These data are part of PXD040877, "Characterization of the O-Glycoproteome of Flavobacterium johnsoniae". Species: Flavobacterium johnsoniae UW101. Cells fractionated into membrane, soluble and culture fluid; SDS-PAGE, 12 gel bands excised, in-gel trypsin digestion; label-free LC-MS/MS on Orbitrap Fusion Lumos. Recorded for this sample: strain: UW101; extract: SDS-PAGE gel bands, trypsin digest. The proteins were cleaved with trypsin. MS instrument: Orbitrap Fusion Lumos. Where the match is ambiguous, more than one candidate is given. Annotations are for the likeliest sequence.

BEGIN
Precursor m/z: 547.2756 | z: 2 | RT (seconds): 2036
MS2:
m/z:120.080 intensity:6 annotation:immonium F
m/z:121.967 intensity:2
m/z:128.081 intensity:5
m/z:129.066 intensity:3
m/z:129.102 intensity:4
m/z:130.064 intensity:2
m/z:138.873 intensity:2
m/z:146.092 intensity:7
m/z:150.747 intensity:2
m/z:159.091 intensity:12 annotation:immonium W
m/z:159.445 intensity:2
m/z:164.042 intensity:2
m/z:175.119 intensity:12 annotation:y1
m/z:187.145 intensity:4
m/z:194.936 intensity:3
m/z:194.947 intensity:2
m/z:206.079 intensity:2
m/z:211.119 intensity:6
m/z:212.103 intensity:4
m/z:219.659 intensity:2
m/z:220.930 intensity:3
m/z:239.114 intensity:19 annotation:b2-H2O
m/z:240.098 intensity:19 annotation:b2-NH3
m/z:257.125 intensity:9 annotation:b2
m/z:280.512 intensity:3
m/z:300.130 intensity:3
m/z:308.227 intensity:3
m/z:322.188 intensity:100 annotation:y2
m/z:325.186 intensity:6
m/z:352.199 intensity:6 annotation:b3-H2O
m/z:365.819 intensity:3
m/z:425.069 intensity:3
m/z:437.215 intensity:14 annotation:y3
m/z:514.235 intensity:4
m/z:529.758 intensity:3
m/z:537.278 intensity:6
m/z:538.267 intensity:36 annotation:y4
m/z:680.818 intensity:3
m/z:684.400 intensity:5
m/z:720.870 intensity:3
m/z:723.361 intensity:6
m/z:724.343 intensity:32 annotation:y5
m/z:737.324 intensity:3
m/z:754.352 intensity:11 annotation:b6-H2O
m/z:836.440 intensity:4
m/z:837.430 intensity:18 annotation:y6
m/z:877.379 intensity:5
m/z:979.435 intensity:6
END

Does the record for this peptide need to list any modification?
Yes, the peptide bears deamidation on N6.

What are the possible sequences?
QQIWTN[Deamidated]FR (0.99)